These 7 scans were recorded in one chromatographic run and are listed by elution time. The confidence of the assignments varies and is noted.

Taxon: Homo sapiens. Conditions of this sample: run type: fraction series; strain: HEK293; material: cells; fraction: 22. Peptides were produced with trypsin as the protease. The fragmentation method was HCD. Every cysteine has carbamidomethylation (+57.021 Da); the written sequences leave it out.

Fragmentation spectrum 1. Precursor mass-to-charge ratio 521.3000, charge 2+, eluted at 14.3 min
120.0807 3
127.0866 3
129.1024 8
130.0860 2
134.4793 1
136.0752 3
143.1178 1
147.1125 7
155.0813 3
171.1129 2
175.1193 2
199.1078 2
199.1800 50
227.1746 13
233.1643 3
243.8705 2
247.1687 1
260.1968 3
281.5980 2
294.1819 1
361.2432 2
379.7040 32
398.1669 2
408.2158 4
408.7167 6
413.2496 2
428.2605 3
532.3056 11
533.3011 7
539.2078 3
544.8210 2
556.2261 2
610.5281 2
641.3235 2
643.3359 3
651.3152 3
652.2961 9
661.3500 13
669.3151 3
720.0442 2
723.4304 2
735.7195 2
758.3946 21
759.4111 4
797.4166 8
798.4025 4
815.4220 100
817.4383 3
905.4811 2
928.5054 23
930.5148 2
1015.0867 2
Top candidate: ILGPQ[Deamidated]GNTIK
Estimated probability: 85%
Close rivals: ILGPQGN[Deamidated]TIK - 10%
Localization is not certain.
Calculated mass: 1040.5866 Da
Mass error: -1.1 ppm
Source protein: KH domain-containing, RNA-binding, signal transduction-associated protein 1 (KHDRBS1, Q07666)
Location: 176-185
Fragment assignments (first sequence):
815.4220 y_8
199.1800 a_2
379.7040 y_7(2+)
928.5054 y_9
758.3946 y_7
227.1746 b_2
661.3500 y_6
532.3056 y_5
797.4166 y_8-H2O
129.1024 y_1-H2O
147.1125 y_1
798.4025 y_8-NH3
408.2158 y_8(2+)
127.0866 int. GP-CO
260.1968 y_2
643.3359 y_6-H2O
155.0813 int. GP
398.1669 int. PQ[Deamidated]GN
361.2432 y_3
171.1129 int. LG
130.0860 y_1-NH3
143.1178 int. LG-CO

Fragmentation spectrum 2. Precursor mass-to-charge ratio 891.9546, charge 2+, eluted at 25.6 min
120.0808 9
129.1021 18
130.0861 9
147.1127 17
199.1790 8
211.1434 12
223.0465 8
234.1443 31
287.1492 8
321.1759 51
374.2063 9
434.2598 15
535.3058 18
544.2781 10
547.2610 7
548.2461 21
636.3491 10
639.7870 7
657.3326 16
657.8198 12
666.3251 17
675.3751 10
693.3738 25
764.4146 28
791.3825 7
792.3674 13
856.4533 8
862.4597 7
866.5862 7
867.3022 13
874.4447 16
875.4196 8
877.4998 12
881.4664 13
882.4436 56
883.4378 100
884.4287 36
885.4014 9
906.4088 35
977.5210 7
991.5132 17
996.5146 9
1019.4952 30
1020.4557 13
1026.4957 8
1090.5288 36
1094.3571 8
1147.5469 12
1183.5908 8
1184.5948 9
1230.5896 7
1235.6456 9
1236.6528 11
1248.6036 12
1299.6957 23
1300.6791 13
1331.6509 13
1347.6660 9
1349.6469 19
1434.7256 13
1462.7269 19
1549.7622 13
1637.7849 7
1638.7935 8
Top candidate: FRQDLMN[Deamidated]IAGTTLSSK
Estimated probability: 65%
Close rivals: FRQ[Deamidated]DLMNIAGTTLSSK - 30%
Localization is not certain.
Source protein: T-complex protein 1 subunit beta (CCT2, P78371)
Location: 155-170
Fragment assignments (first sequence):
883.4378 parent-NH3(2+)
321.1759 y_3
1090.5288 b_9
906.4088 b_7
234.1443 y_2
1019.4952 b_8
764.4146 y_8
693.3738 y_7
1349.6469 b_12
1462.7269 b_13
535.3058 y_5
129.1021 y_1-H2O
666.3251 b_12-H2O(2+)
147.1127 y_1
434.2598 y_4
1331.6509 b_12-H2O
1549.7622 b_14
1147.5469 b_10
877.4998 y_9
1248.6036 b_11
1236.6528 y_12
675.3751 y_7-H2O
636.3491 y_6
130.0861 y_1-NH3
120.0808 immonium F
287.1492 b_2-NH3
791.3825 b_6
1230.5896 b_11-H2O
547.2610 b_4

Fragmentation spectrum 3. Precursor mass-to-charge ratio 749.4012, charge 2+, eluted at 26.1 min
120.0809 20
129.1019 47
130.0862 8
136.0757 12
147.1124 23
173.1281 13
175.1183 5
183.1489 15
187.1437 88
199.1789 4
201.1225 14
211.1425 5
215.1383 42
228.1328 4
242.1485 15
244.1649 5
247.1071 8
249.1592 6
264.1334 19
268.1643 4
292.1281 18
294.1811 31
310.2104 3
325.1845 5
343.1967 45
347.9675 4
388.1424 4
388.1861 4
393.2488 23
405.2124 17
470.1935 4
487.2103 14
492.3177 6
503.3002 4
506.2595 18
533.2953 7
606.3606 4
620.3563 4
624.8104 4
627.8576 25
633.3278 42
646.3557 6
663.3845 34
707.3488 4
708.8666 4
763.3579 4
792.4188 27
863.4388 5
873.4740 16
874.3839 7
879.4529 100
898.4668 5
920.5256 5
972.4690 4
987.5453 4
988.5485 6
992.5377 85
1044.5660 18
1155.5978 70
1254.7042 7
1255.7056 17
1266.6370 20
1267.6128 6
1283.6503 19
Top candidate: TLQYLSQ[Deamidated]GNVVFK
Estimated probability: 99%
Calculated mass: 1496.7875 Da
Mass error: +0.2 ppm
Source protein: Small ribosomal subunit protein mS25 (MRPS25, P82663)
Location: 12-24
Fragment assignments:
879.4529 y_8
187.1437 a_2
992.5377 y_9
1155.5978 y_10
129.1019 y_1-H2O
343.1967 b_3
215.1383 b_2
633.3278 y_11-H2O(2+)
663.3845 y_6
294.1811 y_2
792.4188 y_7
147.1124 y_1
393.2488 y_3
1266.6370 y_11-NH3
120.0809 immonium F
1283.6503 y_11
264.1334 int. QY-CO
506.2595 b_4
292.1281 int. QY
405.2124 int. LQY
242.1485 int. LQ
201.1225 int. LS
173.1281 int. LS-CO
136.0757 immonium Y
130.0862 y_1-NH3
492.3177 y_4
646.3557 y_6-NH3
325.1845 b_3-H2O
606.3606 y_5
388.1424 int. SQ[Deamidated]GN

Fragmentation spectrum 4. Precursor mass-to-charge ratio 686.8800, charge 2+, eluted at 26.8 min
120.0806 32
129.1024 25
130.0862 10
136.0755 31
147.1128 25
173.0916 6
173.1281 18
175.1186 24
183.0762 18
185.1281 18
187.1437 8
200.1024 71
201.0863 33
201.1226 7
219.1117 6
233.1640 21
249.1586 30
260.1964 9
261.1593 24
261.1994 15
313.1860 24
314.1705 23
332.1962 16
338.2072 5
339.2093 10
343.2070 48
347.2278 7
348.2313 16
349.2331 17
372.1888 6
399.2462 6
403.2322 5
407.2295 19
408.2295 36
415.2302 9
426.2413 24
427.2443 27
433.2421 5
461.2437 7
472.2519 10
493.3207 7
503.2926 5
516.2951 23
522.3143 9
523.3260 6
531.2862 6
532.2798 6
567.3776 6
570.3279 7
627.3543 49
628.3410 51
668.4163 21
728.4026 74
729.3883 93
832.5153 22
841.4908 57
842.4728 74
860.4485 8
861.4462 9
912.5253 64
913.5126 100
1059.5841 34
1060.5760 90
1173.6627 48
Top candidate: AQLFALTGVQ[Deamidated]PAR
Estimated probability: 99%
Calculated mass: 1371.7510 Da
Mass error: -4.1 ppm
Source protein: Ubiquitin carboxyl-terminal hydrolase 14 (USP14, P54578)
Location: 31-43
Fragment assignments:
913.5126 y_9
729.3883 y_7
1060.5760 y_10
728.4026 b_7-NH3
842.4728 y_8
200.1024 b_2
628.3410 y_6
627.3543 b_6-NH3
343.2070 y_3
1173.6627 y_11
120.0806 immonium F
313.1860 b_3
175.1186 y_1
261.1593 int. LF
233.1640 int. LF-CO
183.0762 b_2-NH3
185.1281 int. AL
332.1962 int. LFA
472.2519 y_4
219.1117 int. FA
531.2862 b_5
433.2421 int. FALT

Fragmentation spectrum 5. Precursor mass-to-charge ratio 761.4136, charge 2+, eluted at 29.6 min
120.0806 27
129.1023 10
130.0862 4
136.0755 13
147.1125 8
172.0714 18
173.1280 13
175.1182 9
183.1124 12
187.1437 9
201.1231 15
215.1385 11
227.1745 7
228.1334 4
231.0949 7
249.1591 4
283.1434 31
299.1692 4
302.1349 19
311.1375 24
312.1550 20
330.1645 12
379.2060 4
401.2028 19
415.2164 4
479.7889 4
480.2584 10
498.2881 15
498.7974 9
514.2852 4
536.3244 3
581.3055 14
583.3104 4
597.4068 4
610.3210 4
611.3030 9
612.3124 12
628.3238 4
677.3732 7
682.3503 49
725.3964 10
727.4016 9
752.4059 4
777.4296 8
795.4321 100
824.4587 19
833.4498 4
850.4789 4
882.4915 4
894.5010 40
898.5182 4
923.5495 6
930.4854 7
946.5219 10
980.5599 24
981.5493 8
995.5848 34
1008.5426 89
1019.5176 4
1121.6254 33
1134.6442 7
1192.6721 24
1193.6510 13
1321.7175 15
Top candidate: VTQ[Deamidated]ALNVLTTTFGR
Estimated probability: 99%
Calculated mass: 1520.8199 Da
Mass error: -4.7 ppm
Source protein: Integrator complex assembly factor BRAT1 (BRAT1, Q6PJG6)
Location: 214-227
Fragment assignments:
795.4321 y_7
1008.5426 y_9
682.3503 y_6
894.5010 y_8
1121.6254 y_10
120.0806 immonium F
1192.6721 y_11
312.1550 b_3-H2O
302.1349 int. TQ[Deamidated]A
401.2028 b_4
201.1231 b_2
1321.7175 y_12
581.3055 y_5
173.1280 a_2
183.1124 b_2-H2O
330.1645 b_3
215.1385 int. LT
480.2584 y_4
727.4016 b_7
611.3030 b_6-NH3
175.1182 y_1
187.1437 int. LT-CO
777.4296 y_7-H2O
231.0949 int. TQ[Deamidated]
610.3210 b_6-H2O
628.3238 b_6
228.1334 int. LN
415.2164 int. TQ[Deamidated]AL
379.2060 y_3
752.4059 parent-H2O(2+)
514.2852 b_5
299.1692 int. ALN

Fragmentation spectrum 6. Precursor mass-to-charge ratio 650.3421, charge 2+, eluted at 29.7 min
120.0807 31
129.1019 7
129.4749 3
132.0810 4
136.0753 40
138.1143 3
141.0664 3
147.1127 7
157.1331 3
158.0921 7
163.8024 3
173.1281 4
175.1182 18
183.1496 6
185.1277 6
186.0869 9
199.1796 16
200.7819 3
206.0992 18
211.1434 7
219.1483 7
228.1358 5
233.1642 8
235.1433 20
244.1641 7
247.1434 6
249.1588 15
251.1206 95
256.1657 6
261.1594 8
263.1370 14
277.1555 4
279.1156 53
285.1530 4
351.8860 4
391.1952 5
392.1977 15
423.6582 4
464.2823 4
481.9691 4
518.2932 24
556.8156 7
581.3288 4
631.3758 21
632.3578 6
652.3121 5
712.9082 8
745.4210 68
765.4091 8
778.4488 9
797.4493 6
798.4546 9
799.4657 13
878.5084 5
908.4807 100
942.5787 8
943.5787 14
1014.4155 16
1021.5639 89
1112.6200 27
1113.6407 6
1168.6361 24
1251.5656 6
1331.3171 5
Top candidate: MFLYNLTLQ[Deamidated]R
Estimated probability: 99%
Calculated mass: 1298.6693 Da
Mass error: +0.3 ppm
Source protein: Splicing factor 3B subunit 3 (SF3B3, Q15393)
Location: 1-10
Fragment assignments:
908.4807 y_7
251.1206 a_2
1021.5639 y_8
745.4210 y_6
279.1156 b_2
136.0753 immonium Y
120.0807 immonium F
1168.6361 y_9
518.2932 y_4
631.3758 y_5
175.1182 y_1
249.1588 int. LY-CO
392.1977 b_3
261.1594 int. FL
233.1642 int. FL-CO
158.0921 y_1-NH3
391.1952 int. LYN
228.1358 int. NL
277.1555 int. LY

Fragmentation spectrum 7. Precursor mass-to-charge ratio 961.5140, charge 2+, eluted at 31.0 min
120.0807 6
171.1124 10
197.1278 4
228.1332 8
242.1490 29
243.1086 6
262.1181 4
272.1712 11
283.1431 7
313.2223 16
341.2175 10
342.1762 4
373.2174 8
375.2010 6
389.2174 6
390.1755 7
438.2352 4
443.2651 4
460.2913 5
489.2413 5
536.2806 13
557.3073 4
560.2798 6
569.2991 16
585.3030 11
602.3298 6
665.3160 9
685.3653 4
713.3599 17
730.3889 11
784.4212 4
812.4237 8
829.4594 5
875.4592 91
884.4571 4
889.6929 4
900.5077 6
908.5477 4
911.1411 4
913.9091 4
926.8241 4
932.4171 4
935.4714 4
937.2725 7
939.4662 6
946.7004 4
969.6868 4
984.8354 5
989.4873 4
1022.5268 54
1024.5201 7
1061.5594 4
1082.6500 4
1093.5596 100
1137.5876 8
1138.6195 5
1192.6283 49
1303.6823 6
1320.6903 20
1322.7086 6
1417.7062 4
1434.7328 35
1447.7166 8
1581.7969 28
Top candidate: LGAVFNQVAFPLQ[Deamidated]YTPR
Estimated probability: 99%
Calculated mass: 1921.0098 Da
Mass error: +1.9 ppm
Source protein: Splicing factor 3B subunit 3 (SF3B3, Q15393)
Location: 770-786
Fragment assignments:
1093.5596 y_9
875.4592 y_7
1022.5268 y_8
1192.6283 y_10
1434.7328 y_12
242.1490 b_3
1581.7969 y_13
1320.6903 y_11
713.3599 b_7-NH3
313.2223 a_4
536.2806 y_4
585.3030 b_6-NH3
272.1712 y_2
730.3889 b_7
341.2175 b_4
171.1124 b_2
665.3160 y_5
373.2174 y_3
812.4237 b_8-NH3
228.1332 int. QV
390.1755 int. FNQ
375.2010 int. GAVF
602.3298 b_6
243.1086 int. NQ
120.0807 immonium F
489.2413 int. VFNQ
829.4594 b_8
262.1181 int. FN
1417.7062 y_12-NH3
342.1762 int. NQV